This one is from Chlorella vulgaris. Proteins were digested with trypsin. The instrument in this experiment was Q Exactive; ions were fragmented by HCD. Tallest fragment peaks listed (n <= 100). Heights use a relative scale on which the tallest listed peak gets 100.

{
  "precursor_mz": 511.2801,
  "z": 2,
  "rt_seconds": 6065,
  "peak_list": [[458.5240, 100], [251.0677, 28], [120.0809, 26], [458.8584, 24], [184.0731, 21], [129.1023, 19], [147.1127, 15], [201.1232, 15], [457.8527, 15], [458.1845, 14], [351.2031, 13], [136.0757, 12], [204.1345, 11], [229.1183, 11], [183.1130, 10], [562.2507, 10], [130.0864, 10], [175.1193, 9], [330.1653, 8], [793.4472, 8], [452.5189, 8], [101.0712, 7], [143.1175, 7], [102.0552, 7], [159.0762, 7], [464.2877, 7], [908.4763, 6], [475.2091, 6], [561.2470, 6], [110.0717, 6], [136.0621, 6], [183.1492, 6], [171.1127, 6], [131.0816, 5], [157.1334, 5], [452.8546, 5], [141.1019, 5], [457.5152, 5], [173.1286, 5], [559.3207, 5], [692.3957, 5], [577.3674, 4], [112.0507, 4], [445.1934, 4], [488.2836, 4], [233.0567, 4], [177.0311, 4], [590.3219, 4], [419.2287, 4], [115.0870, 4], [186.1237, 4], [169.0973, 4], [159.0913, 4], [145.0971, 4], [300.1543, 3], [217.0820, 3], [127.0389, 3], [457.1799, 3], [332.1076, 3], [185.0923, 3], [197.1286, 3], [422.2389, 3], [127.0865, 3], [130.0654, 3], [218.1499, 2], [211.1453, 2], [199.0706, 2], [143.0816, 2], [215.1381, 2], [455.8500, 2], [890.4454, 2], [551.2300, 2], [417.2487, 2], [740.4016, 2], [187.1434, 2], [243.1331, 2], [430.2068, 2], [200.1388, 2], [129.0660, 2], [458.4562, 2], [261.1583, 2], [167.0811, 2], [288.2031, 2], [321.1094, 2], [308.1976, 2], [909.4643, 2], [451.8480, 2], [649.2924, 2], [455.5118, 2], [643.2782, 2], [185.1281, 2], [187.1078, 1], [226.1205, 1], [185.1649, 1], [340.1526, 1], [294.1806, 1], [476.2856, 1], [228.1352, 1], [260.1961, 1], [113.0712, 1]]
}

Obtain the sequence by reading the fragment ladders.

The precursor at m/z 511.2801 with charge 2+ has a neutral mass of 1020.546 Da.

Starting from water plus a proton (19.018), the y series reads from the C-terminus:
y1 147.1127: +128.0949 = K
y2 204.1345: +57.0218 = G
y3 351.2031: +147.0686 = F
y4 464.2877: +113.0846 = L/I
y5 577.3674: +113.0797 = L/I
y6 692.3957: +115.0283 = D
y7 793.4472: +101.0515 = T
y8 908.4763: +115.0291 = D
Last y ion to MH+: 113.08 = L/I

b series (read from the N-terminus; start 1.007, a proton):
b2 229.1183: +228.1110 = a gap that may be D + L/I, or E + V, or M + P (this step gives no order)
b3 330.1653: +101.0470 = T
b4 445.1934: +115.0281 = D

The matched sequence, LDTDILFGK, has a theoretical mass of 1020.549 Da. The ladders do not distinguish L from I.

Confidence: 99%
Annotated peaks:
- Imm-F, 120.0809
- y1-H2O, 129.1023
- y1-NH3, 130.0864
- y1, 147.1127
- y2-H2O, 186.1237
- y2-NH3, 187.1078
- a2, 201.1232
- y2, 204.1345
- b2, 229.1183
- b3, 330.1653
- internal DTD, 332.1076
- y3, 351.2031
- b4, 445.1934
- y4, 464.2877
- y5, 577.3674
- y6, 692.3957
- y7, 793.4472
- y8, 908.4763